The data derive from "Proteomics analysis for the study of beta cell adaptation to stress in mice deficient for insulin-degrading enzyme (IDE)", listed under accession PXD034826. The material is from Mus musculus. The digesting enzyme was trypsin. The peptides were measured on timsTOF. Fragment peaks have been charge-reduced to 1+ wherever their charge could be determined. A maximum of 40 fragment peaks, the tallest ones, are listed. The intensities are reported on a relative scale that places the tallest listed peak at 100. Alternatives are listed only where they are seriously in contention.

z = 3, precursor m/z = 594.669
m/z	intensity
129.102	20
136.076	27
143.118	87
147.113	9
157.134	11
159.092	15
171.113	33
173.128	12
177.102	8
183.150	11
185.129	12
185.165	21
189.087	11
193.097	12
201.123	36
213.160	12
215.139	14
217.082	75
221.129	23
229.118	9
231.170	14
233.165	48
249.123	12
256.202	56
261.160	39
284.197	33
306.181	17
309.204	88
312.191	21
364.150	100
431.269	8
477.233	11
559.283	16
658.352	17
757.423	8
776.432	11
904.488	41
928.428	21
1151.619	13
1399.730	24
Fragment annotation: {"y(11)": 1151.62, "y(13) +TF": 1399.73, "b(2) +VA": 171.11, "b(3) +L": 284.20, "a(2)": 143.12, "a(3)": 256.20}
Assignment: VALVTFNSAAHNKPSLI
Probability correct: 0.70
Could also be: anything else (confidence 0.30)
Neutral mass: 1780.985 Da